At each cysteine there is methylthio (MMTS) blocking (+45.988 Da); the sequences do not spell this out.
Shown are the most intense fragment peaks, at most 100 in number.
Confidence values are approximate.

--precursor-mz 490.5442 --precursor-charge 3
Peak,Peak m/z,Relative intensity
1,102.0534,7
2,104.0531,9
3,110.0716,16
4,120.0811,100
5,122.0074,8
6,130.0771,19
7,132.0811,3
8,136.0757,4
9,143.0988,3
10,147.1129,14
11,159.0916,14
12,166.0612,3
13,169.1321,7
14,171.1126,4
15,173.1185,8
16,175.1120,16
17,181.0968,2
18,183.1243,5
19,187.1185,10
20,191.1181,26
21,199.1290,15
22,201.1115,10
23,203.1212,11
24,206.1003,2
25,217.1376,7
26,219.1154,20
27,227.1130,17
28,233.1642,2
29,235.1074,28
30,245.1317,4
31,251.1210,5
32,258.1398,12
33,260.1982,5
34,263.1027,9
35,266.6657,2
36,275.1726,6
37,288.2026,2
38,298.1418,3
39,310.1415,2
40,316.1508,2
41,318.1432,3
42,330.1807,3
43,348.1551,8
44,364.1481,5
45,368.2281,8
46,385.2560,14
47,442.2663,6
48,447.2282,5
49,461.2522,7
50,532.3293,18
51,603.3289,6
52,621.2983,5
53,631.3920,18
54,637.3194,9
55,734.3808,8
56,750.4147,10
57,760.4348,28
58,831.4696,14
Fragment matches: 147.1129 y1 +K | 275.1726 y2 +Q | 461.2522 y3 +W | 603.3289 y5 +AA | 263.1027 b2 +DF | 364.1481 b3 +T | 235.1074 a2 | 120.0811 immonium F | 159.0916 immonium W
Potential peptides:
#1 DFTPECQAAWQK: 98%
Modified residues: only the fixed ones
Molecular formula: C64H92N16O20S2
Calculated mass: 1468.6115 Da
Mass error: -0.5 ppm
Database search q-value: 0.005
Neutral mass: 1468.611 Da
Probable second peptide in the scan: FAEVFPLR, 2+, precursor 489.77. Ions: 219.1154 b2 | 288.2026 y2 | 348.1551 b3 | 385.2560 y3 | 447.2282 b4 | 532.3293 y4 | 631.3920 y5 | 760.4348 y6 | 831.4696 y7

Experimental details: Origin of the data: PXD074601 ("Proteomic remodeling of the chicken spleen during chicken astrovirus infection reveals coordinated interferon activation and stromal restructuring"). The material is from Gallus gallus. Conditions of this sample: strain: specific-pathogen-free White Leghorn; material: spleen; time: 4 days post-infection. Protease: trypsin. Source instrument: Q Exactive.